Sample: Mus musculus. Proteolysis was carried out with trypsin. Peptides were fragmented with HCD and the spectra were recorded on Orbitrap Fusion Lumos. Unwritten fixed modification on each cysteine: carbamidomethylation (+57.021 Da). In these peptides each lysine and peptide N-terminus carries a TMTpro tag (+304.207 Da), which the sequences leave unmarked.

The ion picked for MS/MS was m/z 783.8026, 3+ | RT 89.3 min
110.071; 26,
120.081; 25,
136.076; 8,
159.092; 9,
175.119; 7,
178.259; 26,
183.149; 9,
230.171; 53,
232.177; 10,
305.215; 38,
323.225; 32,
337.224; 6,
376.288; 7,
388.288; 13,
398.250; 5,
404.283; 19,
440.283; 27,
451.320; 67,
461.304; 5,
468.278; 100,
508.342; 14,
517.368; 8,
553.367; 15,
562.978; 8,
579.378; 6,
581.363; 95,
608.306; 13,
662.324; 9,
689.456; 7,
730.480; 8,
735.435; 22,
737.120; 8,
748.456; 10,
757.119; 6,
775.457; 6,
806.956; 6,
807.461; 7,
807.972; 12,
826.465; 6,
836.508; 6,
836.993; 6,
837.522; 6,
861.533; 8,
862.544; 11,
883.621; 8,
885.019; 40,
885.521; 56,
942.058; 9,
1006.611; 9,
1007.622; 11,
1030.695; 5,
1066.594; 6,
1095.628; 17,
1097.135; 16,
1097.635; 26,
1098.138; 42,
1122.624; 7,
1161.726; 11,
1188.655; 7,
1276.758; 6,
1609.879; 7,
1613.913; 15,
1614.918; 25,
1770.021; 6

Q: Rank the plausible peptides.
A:
  YLPGPLQDMFKK: 99%

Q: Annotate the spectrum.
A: imm(F) at 120.081; imm(Y) at 136.076; intact tag at 305.215; a1 at 440.283; y1 at 451.320; b1 at 468.278; a2 at 553.367; b2 at 581.363; internal-PGPLQD at 608.306; b4 at 735.435; y8^2+ at 807.972; y2 at 883.621; y10^2+ at 885.019; y10^2+ isotope at 885.521; y3 at 1030.695; y4 at 1161.726; b8 at 1188.655; y5 at 1276.758

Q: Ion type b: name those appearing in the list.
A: b1, b2, b4 and b8.

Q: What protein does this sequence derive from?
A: Complexin-1 (Cplx1, P63040), residues 123 to 134 (other genes whose proteins hold it: 1).

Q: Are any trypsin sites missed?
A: No cut occurred after K11, so the count is 1.

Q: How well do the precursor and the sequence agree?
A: Referenced to the computed m/z of 783.7989, the error is +4.8 ppm.